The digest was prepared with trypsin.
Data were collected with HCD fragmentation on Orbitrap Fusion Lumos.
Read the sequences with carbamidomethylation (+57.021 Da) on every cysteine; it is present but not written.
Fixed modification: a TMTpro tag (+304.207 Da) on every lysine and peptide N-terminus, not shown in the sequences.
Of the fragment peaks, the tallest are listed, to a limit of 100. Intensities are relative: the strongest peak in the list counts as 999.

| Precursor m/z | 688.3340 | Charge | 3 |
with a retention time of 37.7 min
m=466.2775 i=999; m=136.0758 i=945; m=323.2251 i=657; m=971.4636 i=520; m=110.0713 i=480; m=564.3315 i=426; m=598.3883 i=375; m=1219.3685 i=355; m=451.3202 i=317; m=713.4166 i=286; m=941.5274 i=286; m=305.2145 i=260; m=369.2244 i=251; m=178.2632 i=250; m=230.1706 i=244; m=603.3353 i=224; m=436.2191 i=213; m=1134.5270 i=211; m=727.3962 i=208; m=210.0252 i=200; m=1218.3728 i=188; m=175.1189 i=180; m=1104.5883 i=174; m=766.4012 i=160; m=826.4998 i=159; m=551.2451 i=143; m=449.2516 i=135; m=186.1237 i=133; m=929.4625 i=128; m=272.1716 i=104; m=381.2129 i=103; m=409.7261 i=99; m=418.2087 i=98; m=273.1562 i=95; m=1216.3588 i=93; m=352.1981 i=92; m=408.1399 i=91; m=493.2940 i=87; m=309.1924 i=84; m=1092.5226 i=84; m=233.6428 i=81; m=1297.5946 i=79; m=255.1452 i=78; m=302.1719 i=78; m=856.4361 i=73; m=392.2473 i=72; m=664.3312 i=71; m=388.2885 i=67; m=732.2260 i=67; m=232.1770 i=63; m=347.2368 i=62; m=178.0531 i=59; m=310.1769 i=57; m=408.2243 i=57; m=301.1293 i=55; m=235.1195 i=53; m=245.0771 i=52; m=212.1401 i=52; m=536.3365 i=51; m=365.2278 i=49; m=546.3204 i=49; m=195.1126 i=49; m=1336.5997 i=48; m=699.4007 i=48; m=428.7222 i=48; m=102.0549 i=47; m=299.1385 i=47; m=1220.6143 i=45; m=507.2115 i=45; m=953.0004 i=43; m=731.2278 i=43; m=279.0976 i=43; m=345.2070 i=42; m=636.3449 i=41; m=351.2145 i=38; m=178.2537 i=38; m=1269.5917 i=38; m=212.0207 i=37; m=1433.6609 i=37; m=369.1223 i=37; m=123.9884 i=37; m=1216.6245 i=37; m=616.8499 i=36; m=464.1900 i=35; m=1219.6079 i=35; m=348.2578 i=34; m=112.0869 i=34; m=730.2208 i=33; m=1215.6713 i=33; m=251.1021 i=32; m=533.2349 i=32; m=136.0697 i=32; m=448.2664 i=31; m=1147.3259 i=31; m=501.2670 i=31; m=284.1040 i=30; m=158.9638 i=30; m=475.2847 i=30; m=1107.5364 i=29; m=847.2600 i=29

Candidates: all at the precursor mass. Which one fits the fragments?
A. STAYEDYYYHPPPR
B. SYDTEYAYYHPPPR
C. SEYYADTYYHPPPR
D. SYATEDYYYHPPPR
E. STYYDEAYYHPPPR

STAYEDYYYHPPPR, listed as A.

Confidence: very high
What each peak is: 102.0549 immonium E, 110.0713 immonium H, 112.0869 immonium R-17, 136.0758 immonium Y, 175.1189 y1, 195.1126 internal PP, 233.6428 y4(2+), 235.1195 internal HP, 245.0771 internal ED, 251.1021 internal DY-28, 255.1452 y2-17, 272.1716 y2, 279.0976 internal DY, 301.1293 internal YH, 302.1719 y5(2+), 305.2145 whole tag, 351.2145 y3-18, 352.1981 y3-17, 369.2244 y3, 392.2473 b1, 408.1399 internal YED, 448.2664 y4-18, 449.2516 y4-17, 464.1900 internal YYH, 466.2775 y4, 475.2847 b2-18, 493.2940 b2, 536.3365 a3, 546.3204 b3-18, 564.3315 b3, 603.3353 y5, 699.4007 a4, 727.3962 b4, 766.4012 y6, 856.4361 b5, 929.4625 y7, 971.4636 b6, 1092.5226 y8, 1134.5270 b7, 1269.5917 a8, 1297.5946 b8, 1336.5997 y10